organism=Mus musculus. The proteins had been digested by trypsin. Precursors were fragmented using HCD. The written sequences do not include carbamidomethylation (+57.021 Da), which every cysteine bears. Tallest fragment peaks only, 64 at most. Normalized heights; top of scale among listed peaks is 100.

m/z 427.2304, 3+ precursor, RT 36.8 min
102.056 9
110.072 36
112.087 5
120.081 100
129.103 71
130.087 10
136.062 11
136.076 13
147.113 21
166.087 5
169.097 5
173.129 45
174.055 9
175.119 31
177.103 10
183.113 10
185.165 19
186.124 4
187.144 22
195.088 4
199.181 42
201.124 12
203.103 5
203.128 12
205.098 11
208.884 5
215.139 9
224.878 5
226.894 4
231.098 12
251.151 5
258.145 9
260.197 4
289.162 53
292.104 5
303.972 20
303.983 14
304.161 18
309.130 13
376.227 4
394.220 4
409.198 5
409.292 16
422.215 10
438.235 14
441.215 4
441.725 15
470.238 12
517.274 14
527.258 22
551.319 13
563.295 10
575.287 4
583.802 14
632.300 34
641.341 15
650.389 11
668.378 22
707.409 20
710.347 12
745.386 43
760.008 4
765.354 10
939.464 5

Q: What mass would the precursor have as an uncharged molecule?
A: Subtract 1.00728 from the m/z and multiply the result by 3: 1278.669 Da.

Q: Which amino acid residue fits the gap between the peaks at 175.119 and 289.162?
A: The separation is 114.043, consistent with asparagine (N) at residue mass 114.043.

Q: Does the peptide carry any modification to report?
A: Nope.

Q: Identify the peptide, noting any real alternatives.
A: IINGHLDLDNR
Certainty: confident, 99%

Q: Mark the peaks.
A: 110.072 [H immonium], 112.087 [R-NH3 immonium], 175.119 [y1], 199.181 [a2], 289.162 [y2], 309.130 [int(NGH)], 422.215 [int(INGH)], 441.725 [y7(2+)], 470.238 [y8(2+)], 517.274 [y4], 527.258 [y9(2+)], 575.287 [y10-NH3(2+)], 583.802 [y10(2+)], 632.300 [y5], 745.386 [y6], 939.464 [y8]

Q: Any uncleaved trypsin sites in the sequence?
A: Zero.

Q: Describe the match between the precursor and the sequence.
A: Theory gives m/z 427.2300; the error is then +1.0 ppm.

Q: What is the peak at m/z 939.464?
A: What appears at m/z 939.464 is y8, namely the last 8 residues (GHLDLDNR), charge 1+.